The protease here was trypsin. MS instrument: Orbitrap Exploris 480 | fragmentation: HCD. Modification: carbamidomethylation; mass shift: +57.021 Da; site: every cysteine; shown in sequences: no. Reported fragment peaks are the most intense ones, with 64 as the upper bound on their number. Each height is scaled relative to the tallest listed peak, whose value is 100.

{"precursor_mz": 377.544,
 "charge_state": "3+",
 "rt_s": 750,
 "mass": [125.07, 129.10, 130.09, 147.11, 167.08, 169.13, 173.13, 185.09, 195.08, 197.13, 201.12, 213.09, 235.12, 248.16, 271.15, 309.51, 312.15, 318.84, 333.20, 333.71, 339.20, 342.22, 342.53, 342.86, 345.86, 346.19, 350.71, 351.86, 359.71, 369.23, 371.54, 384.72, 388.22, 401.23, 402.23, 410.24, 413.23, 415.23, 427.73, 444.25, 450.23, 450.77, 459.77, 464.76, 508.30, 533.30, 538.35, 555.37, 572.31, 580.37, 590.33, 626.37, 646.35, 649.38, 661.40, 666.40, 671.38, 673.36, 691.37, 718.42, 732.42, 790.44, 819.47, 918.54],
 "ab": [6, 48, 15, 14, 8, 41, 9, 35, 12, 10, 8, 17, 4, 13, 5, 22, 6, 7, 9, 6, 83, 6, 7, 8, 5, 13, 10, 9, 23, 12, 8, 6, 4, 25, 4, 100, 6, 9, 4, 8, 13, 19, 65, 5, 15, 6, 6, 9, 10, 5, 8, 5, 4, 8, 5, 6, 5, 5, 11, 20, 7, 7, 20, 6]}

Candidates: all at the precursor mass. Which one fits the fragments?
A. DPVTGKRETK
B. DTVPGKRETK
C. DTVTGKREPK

Final answer: A, DPVTGKRETK. Counting the matched b and y ions gives 13 for A, 7 for B and 2 for C.

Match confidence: 99%
Matched peaks: y7²⁺ (410.24); y9³⁺ (339.20); y8²⁺ (459.77); y1-H2O (129.10); internal PV-CO (169.13); a2 (185.09); y7-H2O²⁺ (401.23); y6²⁺ (359.71); y6 (718.42); y7 (819.47); y8-H2O²⁺ (450.77); b2 (213.09); y1-NH3 (130.09); y9²⁺ (508.30); y1 (147.11); y2 (248.16); b2-H2O (195.08); y6-H2O²⁺ (350.71); internal PV (197.13); internal VT-CO (173.13); internal VT (201.12); precursor-H2O³⁺ (371.54); b3 (312.15); y8 (918.54); y4 (533.30); y5 (661.40)